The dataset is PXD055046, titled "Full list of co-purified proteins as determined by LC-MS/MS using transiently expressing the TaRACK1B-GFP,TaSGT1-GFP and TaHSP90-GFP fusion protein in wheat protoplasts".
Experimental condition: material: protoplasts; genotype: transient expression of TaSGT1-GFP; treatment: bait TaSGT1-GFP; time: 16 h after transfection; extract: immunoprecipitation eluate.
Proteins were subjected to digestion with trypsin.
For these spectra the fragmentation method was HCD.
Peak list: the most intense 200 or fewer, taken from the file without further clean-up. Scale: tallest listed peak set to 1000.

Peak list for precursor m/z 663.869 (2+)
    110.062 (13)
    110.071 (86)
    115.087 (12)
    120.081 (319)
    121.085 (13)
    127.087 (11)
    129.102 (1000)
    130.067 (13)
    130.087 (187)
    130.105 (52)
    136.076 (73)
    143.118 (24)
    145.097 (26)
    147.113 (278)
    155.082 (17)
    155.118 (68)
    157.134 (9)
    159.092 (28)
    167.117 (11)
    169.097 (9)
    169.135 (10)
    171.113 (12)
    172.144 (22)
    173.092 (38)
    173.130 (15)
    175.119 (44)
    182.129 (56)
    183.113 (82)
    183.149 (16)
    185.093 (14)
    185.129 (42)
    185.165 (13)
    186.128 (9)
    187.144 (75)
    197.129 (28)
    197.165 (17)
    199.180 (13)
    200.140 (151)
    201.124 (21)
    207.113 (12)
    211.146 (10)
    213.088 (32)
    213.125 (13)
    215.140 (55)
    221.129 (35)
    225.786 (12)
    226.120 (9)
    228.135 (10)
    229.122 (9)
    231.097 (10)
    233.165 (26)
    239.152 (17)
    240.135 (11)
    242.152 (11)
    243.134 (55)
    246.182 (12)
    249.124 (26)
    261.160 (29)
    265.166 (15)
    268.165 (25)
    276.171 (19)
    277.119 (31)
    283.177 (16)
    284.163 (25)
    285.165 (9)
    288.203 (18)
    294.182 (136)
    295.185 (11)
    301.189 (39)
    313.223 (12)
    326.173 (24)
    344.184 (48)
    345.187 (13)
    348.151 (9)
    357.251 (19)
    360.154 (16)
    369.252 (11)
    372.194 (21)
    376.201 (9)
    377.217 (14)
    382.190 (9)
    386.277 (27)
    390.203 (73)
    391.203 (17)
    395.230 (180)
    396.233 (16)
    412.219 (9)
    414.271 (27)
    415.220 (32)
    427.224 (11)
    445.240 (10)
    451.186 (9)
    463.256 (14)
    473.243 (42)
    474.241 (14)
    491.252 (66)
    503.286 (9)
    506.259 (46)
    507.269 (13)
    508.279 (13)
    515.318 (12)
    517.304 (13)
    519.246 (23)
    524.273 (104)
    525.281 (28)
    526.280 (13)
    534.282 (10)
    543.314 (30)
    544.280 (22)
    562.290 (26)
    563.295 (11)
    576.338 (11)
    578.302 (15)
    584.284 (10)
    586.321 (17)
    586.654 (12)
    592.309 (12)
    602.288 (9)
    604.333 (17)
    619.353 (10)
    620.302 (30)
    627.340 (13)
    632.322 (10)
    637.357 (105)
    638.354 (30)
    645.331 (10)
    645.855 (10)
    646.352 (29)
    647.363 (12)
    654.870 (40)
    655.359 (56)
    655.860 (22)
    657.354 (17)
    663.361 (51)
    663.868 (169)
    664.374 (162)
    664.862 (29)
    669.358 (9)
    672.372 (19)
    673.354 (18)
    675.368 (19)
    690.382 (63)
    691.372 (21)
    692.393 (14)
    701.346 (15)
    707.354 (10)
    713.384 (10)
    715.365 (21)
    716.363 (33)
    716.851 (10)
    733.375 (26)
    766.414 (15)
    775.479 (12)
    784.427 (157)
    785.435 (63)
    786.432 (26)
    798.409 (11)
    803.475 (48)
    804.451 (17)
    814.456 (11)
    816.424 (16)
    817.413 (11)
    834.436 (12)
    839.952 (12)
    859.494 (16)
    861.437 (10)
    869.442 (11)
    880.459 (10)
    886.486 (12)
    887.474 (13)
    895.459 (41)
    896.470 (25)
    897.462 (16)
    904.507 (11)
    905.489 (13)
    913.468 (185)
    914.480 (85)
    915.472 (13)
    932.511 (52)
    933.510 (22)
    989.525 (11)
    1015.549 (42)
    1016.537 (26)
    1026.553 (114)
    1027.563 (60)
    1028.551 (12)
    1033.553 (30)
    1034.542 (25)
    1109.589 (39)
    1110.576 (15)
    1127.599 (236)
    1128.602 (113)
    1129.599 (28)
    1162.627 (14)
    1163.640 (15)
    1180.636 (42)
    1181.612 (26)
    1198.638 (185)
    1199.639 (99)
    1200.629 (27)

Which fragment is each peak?
147.113 y(1), 294.182 y(2), 395.230 y(3), 524.273 y(4), 637.357 y(5), 784.427 y(6), 913.468 y(7), 1026.553 y(8), 1127.599 y(9), 1198.638 y(10), 200.140 b(2), 301.189 b(3), 414.271 b(4), 543.314 b(5), 690.382 b(6), 803.475 b(7), 932.511 b(8), 1033.553 b(9), 1180.636 b(10), 129.102 y(1)-H2O, 130.087 y(1)-NH3, 276.171 y(2)-H2O, 377.217 y(3)-H2O, 506.259 y(4)-H2O, 766.414 y(6)-H2O, 895.459 y(7)-H2O, 1109.589 y(9)-H2O, 1110.576 y(9)-NH3, 1181.612 y(10)-NH3, 182.129 b(2)-H2O, 183.113 b(2)-NH3, 283.177 b(3)-H2O, 284.163 b(3)-NH3, 672.372 b(6)-H2O, 673.354 b(6)-NH3, 1015.549 b(9)-H2O, 1016.537 b(9)-NH3, 508.279 b(9)-H2O++, 1162.627 b(10)-H2O, 172.144 a(2), 386.277 a(4), 515.318 a(5), 654.870 parent-H2O++, 655.359 parent-NH3++, 663.868 parent++, 145.097 internal-AT-CO, 155.082 internal-AT-H2O, 173.092 internal-AT, 187.144 internal-TL-CO, 197.129 internal-TL-H2O, 213.088 internal-ET-H2O, 215.140 internal-TL, 221.129 internal-TF-CO, 231.097 internal-ET, 233.165 internal-FL-CO, 243.134 internal-LE, 249.124 internal-TF, 261.160 internal-FL, 277.119 internal-EF, 326.173 internal-TLE-H2O, 344.184 internal-TLE, 372.194 internal-LEF-H2O, 390.203 internal-LEF, 415.220 internal-ATLE, 491.252 internal-TLEF, 503.286 internal-LEFL, 519.246 internal-EFLE, 120.081 imm(F), 121.085 imm(F) isotope, 130.105 y(1)-H2O isotope, 285.165 b(3)-NH3 isotope, 295.185 y(2) isotope, 345.187 internal-TLE isotope, 391.203 internal-LEF isotope, 396.233 y(3) isotope, 525.281 y(4) isotope, 526.280 y(4) 2nd isotope, 638.354 y(5) isotope, 655.860 parent-NH3++ isotope, 664.374 parent++ isotope, 785.435 y(6) isotope, 786.432 y(6) 2nd isotope, 896.470 y(7)-H2O isotope, 933.510 b(8) isotope, 1027.563 y(8) isotope, 1128.602 y(9) isotope, 1129.599 y(9) 2nd isotope, 1163.640 b(10)-H2O isotope, 1199.639 y(10) isotope

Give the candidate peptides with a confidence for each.
KATLEFLETFK
Estimated confidence: high, 99%

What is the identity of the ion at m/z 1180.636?
The ion b(10) gives the peak at m/z 1180.636; it corresponds to the first 10 residues (KATLEFLETF), charge 1+.

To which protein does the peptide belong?
T-complex protein 1 subunit zeta (LOC123129049, A0A3B6NXW9), residues 127 to 137; it is shared, with other genes numbering 1.

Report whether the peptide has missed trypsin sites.
The sequence shows 1: after K1.